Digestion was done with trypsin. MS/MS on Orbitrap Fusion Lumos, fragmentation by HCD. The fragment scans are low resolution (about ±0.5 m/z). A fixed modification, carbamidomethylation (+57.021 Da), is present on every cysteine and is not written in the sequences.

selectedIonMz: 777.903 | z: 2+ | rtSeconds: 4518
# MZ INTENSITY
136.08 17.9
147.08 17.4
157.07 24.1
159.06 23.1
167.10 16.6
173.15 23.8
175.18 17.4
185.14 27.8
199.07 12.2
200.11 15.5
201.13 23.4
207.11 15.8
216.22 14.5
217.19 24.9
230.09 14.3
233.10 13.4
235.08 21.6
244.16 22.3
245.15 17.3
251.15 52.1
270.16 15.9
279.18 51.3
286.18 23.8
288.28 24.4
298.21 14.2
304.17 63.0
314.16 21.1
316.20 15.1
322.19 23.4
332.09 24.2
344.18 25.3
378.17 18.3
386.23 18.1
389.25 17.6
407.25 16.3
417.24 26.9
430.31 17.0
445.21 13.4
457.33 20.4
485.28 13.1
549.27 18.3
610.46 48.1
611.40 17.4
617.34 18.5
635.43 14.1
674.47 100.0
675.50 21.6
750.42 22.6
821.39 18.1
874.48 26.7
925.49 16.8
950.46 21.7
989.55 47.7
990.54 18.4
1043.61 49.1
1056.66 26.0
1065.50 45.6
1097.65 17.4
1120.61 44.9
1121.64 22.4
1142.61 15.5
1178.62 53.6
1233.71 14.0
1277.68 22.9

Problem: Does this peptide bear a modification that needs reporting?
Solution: Yes, as follows: oxidation on M10.

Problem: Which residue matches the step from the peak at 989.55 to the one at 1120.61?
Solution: The gap equals 131.06 and corresponds to methionine (M), which has a residue mass of 131.04.

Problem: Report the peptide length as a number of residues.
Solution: Number of residues: 14.

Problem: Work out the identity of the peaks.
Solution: 147.08 -> y1, 430.31 -> y4, 674.47 -> y6, 874.48 -> y8, 989.55 -> y9, 1120.61 -> y10, 1233.71 -> y11, 617.34 -> y11++, 235.08 -> b2, 322.19 -> b3, 200.11 -> y2-H2O, 201.13 -> y2-NH3, 217.19 -> b2-H2O, 304.17 -> b3-H2O, 417.24 -> b4-H2O, 750.42 -> b7-H2O, 207.11 -> a2, 407.25 -> a4, 950.46 -> a9, 675.50 -> y6 isotope, 990.54 -> y9 isotope, 1121.64 -> y10 isotope

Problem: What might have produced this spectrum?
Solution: FSSLMDSIPM(ox)VLAK
Estimated probability: 99%

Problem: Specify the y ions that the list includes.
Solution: y1, y4, y6, y8, y9, y10 and y11.

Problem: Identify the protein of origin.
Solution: Nebulin (NEB, P20929), residues 2699 to 2712.

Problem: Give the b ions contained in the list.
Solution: b2 and b3.